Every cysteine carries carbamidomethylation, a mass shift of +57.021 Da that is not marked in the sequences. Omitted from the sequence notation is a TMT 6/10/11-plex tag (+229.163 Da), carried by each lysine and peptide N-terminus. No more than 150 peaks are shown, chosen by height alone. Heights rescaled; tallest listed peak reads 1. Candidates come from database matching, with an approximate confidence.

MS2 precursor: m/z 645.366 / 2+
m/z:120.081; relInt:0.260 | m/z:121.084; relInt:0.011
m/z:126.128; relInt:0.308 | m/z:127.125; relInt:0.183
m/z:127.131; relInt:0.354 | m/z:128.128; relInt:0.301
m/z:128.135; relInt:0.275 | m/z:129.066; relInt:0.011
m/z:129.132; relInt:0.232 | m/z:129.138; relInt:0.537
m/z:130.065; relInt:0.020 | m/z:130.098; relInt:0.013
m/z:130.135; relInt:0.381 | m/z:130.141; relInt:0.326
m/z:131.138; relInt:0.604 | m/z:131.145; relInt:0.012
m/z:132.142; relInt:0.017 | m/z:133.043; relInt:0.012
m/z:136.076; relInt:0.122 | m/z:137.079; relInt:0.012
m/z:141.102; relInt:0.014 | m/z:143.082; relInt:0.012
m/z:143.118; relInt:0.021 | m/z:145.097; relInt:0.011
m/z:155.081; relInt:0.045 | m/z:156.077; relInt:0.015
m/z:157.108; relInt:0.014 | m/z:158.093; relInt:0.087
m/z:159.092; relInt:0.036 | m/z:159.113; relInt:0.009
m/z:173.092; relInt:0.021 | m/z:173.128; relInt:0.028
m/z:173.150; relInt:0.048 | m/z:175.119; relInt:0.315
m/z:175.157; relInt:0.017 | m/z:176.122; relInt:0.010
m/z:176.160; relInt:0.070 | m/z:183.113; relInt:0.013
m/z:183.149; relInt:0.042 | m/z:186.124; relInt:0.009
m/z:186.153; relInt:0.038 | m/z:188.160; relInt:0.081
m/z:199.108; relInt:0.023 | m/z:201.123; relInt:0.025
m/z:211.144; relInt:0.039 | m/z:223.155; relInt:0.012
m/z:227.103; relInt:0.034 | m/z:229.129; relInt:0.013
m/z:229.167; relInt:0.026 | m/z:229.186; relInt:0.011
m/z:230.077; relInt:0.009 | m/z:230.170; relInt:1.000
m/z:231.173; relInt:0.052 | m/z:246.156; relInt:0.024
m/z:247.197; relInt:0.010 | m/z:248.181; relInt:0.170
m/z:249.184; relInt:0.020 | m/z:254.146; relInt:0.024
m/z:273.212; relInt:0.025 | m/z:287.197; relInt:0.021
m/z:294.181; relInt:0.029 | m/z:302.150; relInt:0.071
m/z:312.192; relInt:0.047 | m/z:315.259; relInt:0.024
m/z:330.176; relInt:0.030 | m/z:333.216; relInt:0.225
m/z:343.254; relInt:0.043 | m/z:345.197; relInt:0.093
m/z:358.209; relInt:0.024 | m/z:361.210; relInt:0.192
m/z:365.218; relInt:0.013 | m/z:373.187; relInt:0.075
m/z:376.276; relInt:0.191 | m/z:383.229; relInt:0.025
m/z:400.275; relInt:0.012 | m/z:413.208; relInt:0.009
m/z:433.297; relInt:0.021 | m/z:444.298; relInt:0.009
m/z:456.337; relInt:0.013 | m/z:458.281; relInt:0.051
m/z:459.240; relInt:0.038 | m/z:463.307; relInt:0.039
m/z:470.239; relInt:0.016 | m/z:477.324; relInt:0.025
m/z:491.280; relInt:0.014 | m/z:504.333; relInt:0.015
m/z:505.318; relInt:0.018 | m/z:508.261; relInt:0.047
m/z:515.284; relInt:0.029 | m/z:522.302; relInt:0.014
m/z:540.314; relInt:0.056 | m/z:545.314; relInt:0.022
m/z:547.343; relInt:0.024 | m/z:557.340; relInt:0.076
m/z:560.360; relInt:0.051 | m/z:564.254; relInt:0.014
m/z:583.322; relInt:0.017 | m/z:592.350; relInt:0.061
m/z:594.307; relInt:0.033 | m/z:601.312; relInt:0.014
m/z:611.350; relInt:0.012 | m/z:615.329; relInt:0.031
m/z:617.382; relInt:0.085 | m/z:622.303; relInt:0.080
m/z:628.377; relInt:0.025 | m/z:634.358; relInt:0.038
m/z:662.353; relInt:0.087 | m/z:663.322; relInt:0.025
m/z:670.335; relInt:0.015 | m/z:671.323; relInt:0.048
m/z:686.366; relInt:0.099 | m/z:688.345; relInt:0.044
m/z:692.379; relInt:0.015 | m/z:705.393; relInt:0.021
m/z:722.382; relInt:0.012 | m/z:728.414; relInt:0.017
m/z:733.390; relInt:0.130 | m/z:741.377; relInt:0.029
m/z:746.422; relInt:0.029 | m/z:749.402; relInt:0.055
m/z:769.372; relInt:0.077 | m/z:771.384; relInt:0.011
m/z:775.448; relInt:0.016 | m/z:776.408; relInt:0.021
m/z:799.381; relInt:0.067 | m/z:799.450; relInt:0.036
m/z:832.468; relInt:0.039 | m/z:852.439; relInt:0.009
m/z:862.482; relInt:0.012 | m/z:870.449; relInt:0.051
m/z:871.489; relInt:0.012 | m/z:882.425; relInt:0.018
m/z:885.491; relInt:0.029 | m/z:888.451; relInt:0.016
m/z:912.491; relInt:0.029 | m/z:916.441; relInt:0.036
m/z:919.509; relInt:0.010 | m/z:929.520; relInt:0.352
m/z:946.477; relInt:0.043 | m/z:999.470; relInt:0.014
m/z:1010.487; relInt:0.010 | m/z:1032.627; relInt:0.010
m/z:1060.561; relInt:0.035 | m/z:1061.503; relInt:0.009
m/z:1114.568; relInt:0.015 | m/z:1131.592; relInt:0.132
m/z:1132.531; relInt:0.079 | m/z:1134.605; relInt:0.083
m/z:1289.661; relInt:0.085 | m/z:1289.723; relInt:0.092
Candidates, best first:
  MPGFAPLTAR	0.99
Modifications: only the fixed ones; Theoretical neutral mass: 1288.7165 Da; Share of listed intensity explained: 66%; Cleavages seen: 7 of 9; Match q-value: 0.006; Observed mass: 1288.717 Da; Cleavage: one end was not made by the enzyme; Residues the ladder does not order: P6-T8
Matched peaks:
  120.08 imm. F
  121.08 imm. F isotope
  126.13 reporter
  127.13 reporter
  127.13 reporter
  128.13 reporter
  128.14 reporter
  129.13 reporter
  129.14 reporter
  130.14 reporter
  130.14 reporter
  131.14 reporter
  131.15 reporter
  132.14 reporter isotope
  157.11 y1-H2O
  158.09 y1-NH3
  175.12 y1
  176.12 y1 isotope
  229.13 y2-NH3
  230.17 tag ion
  231.17 tag ion isotope
  246.16 y2
  294.18 PLT-H2O internal
  302.15 PGF internal
  312.19 PLT internal
  330.18 y3-NH3
  333.22 a1
  361.21 b1
  373.19 PGFA internal
  383.23 APLT internal
  470.24 PGFAP internal
  515.28 b3
  540.31 y5-NH3
  557.34 y5
  583.32 PGFAPL internal
  611.35 y6-NH3
  628.38 y6
  634.36 a4
  662.35 b4
  705.39 a5
  733.39 b5
  775.45 y7
  832.47 y8
  912.49 y9-NH3
  929.52 y9
  1289.72 prec

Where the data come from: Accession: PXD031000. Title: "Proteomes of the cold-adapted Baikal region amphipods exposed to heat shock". Sample conditions: organism: Eulimnogammarus verrucosus; material: whole body; mixed conditions: heat shock (24.6 °C, 24 h), control 6 °C before and after exposition, pooled reference. The sample was digested using trypsin. MS instrument: Q Exactive. Multiply charged fragments may be listed at their singly charged m/z, since the data were charge-deconvoluted.